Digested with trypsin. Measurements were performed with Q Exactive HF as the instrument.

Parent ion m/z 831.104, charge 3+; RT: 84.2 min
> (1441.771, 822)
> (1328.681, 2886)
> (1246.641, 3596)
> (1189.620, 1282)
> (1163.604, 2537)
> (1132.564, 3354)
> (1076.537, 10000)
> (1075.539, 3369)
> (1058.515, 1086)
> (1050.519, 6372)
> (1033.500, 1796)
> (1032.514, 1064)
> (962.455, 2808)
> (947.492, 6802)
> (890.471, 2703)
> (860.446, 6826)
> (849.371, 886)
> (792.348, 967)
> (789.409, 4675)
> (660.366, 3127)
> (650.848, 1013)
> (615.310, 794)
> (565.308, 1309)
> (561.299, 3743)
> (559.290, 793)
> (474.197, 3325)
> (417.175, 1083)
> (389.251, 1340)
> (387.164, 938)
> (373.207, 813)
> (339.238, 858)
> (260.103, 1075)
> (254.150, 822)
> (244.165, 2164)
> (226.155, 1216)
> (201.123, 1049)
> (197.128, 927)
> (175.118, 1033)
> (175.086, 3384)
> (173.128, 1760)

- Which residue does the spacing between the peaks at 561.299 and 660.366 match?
  A residue mass of 99.068, that of valine (V), matches the observed gap of 99.067.

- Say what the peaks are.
  175.12 y1, 197.13 internal-PV, 254.15 internal-GPV, 389.25 y3, 561.30 y5, 615.31 b12(2+), 660.37 y6, 789.41 y7, 792.35 b7, 849.37 b8, 860.45 y8, 962.46 b9, 1032.51 y9-H2O, 1033.50 y9-NH3, 1050.52 y9, 1075.54 b10, 1132.56 b11, 1163.60 y10, 1328.68 b13, 1441.77 b14

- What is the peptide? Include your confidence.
  GPEEEHLGILGPVIW[+3.9949]AEVGDTIR
Posterior probability: 0.90
Could also be: nothing close

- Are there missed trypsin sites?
  None were missed.

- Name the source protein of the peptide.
  Ceruloplasmin (CP, P00450), residues 440 to 462.

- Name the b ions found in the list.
  b7, b8, b9, b10, b11, b12, b13 and b14.